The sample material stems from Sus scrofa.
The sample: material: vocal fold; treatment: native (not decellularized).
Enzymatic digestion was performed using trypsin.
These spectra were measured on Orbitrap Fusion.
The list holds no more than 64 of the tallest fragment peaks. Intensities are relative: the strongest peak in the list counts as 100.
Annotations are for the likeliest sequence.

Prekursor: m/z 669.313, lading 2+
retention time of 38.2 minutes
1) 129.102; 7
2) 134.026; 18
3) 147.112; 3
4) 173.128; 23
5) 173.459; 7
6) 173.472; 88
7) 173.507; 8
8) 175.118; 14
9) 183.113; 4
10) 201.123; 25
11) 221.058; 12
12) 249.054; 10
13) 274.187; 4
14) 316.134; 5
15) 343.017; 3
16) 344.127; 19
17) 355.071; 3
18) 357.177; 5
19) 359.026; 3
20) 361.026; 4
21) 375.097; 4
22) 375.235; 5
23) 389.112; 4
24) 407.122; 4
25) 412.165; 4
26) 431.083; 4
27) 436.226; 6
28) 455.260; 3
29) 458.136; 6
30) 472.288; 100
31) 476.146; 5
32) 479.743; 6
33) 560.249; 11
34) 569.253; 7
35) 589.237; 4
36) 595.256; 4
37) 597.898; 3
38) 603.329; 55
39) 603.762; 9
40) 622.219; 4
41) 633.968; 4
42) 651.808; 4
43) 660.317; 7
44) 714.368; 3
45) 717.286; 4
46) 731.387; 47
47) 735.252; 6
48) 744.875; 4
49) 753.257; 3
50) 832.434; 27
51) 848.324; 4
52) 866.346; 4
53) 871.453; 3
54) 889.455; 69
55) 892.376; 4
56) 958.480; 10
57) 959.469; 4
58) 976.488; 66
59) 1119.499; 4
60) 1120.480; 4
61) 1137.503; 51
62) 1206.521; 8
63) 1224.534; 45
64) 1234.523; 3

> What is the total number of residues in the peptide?
It has 12 residues.

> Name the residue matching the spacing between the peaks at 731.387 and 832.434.
A gap of 101.047 fits threonine (T), residue mass 101.048.

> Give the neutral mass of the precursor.
Taking the proton mass 1.00728 off the m/z and then multiplying by 2 gives 1336.611 Da.

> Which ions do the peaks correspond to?
a2 173.128 | y1 175.118 | b2-H2O 183.113 | b2 201.123 | int(SC(cm)-CO) 221.058 | int(SC(cm)) 249.054 | y2 274.187 | b3-H2O 344.127 | y3 375.235 | int(C(cm)SGT) 407.122 | y8-H2O++ 436.226 | y4-NH3 455.260 | y4 472.288 | y9-H2O++ 479.743 | y10-H2O++ 560.249 | y10++ 569.253 | y5 603.329 | y11-H2O++ 603.762 | b7-H2O 717.286 | y6 731.387 | y7 832.434 | b8-H2O 848.324 | y8-H2O 871.453 | y8 889.455 | y9-H2O 958.480 | y9-NH3 959.469 | y9 976.488 | y10-H2O 1119.499 | y10-NH3 1120.480 | y10 1137.503 | y11-H2O 1206.521 | y11 1224.534

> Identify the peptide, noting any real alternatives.
ISC(cm)SGTQMPTVR - very strong, 99%